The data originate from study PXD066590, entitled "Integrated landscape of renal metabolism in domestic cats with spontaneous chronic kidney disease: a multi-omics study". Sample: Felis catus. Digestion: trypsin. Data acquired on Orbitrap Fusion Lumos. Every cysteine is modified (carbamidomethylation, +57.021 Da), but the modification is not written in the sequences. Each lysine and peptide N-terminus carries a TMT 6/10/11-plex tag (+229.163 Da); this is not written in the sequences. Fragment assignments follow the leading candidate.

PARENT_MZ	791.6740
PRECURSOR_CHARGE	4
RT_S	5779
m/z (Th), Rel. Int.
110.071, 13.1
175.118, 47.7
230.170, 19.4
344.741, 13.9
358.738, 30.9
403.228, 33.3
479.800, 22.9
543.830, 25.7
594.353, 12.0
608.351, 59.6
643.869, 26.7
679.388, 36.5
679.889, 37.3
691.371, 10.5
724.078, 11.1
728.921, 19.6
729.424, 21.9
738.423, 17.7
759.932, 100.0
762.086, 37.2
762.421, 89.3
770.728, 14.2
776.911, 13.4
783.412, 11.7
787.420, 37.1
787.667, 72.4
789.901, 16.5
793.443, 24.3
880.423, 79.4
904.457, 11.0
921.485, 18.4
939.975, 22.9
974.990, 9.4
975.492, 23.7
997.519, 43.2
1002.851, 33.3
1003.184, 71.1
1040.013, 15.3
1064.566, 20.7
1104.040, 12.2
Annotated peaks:
imm. H: 110.07
y1: 175.12
intact tag: 230.17
b2++: 358.74
y3: 403.23
b4++: 479.80
b5++: 543.83
b6++: 608.35
b7++: 643.87
b8++: 679.39
b8++ M+1: 679.89
b9++: 728.92
b9++ M+1: 729.42
b16+++: 762.09
b16+++ M+1: 762.42
parent-NH3++++: 787.42
parent-NH3++++ M+1: 787.67
y13++: 789.90
b10++: 793.44
y7: 880.42
y17++: 974.99
Best hit: KEIEQEAAVEVSQLRDPQHDLDR, probability 99%
Molecular formula: C129[13C]8H225N37[15N]2O46
Error: -0.2 ppm
Intensity explained: 61%
Cleavages seen: 11 of 22
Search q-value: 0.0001
Protein: Cytochrome b-c1 complex subunit Rieske, mitochondrial (UQCRFS1, A0ABI7W692)
Order not fixed by the main ion series: K1-E2, I3-E4, V11-D16, P17-D20, L21-D22